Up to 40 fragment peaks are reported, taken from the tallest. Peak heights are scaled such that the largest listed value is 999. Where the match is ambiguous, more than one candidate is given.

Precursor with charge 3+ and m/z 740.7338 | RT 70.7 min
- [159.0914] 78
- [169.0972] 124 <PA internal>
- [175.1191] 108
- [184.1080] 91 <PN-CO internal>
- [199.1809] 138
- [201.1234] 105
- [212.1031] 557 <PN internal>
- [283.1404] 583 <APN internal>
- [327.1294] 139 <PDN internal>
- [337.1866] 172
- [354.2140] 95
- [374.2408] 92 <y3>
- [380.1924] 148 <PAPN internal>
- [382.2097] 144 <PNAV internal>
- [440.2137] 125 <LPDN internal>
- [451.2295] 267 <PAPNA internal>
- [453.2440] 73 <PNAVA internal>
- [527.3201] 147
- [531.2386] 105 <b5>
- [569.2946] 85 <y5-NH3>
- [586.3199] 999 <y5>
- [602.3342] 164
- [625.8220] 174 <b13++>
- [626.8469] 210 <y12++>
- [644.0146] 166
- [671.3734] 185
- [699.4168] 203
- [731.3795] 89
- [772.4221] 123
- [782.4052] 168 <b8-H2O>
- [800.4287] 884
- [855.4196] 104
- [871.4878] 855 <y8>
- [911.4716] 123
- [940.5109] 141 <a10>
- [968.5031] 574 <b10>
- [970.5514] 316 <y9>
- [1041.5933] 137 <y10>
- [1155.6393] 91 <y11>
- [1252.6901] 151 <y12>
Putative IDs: {"[Acetyl]-SGSKEVGIPAPNAVATLPDNIK": 0.90}
Modifications: acetylation on the N-terminus
Formula: C97H162N26O33
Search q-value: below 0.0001
Order taken from the database: S1-E5, V6-A10, A15-L17, P18-D19, N20-K22

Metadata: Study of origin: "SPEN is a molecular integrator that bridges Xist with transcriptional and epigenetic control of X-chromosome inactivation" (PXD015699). Sample source (organism): Mus musculus. Sample details: material: nuclear extract; extract: GFP-trap immunoprecipitate. The digest was prepared with trypsin. Measured on Q Exactive HF-X (HCD).